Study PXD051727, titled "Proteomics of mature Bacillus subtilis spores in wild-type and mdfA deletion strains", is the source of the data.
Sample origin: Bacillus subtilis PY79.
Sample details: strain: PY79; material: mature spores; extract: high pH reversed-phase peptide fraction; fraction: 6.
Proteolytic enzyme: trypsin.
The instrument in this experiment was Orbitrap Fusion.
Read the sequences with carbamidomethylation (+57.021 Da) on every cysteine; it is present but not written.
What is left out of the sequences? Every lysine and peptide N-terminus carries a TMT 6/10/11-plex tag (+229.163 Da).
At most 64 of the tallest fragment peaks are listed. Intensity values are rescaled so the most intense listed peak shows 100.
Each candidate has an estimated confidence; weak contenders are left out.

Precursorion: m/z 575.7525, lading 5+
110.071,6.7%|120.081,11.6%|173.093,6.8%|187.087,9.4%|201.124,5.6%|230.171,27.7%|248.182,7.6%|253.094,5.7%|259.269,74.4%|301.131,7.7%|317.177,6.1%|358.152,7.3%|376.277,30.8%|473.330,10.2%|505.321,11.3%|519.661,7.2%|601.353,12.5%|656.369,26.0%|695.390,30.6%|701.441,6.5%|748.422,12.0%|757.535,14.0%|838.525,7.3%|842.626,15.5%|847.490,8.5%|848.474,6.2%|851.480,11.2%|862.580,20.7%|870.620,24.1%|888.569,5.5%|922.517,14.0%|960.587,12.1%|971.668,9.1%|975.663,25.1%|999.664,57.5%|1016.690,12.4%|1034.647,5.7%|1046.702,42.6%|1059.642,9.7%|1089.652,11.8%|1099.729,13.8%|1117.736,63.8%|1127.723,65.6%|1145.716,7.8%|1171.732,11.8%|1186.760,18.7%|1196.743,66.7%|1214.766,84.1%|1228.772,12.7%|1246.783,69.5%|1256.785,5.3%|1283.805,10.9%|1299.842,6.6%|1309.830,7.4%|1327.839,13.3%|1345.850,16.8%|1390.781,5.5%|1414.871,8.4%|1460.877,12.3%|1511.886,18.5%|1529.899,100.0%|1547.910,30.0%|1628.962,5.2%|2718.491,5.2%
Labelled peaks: 201.124 [internal SL], 230.171 [whole tag], 376.277 [y1], 505.321 [y2], 757.535 [b3], 842.626 [a4], 862.580 [y3], 870.620 [b4], 971.668 [a5], 975.663 [y4], 999.664 [b5], 1046.702 [y5], 1099.729 [y6-H2O], 1117.736 [y6], 1127.723 [b6], 1186.760 [a7], 1196.743 [b7-H2O], 1214.766 [b7], 1228.772 [y7-H2O], 1246.783 [y7], 1299.842 [a8], 1309.830 [b8-H2O], 1327.839 [b8], 1345.850 [y8], 1414.871 [b9], 1460.877 [y9], 1511.886 [b10-H2O], 1529.899 [b10], 1547.910 [y10], 1628.962 [b11]
Assignment: KIGIEQSLSDVEAALKEK
Conf.: 99%
Modified residues: only the fixed ones
Elemental formula: C117[13C]16H228N26[15N]4O38
Share of listed intensity explained: 69%
Backbone bonds with an ion: 15 of 17
Source protein: UPF0180 protein YkuS (ykuS, O34783)
Protein's organism: Bacillus subtilis
Neutral mass: 2873.726 Da
Residues the ladder does not order: K1-G3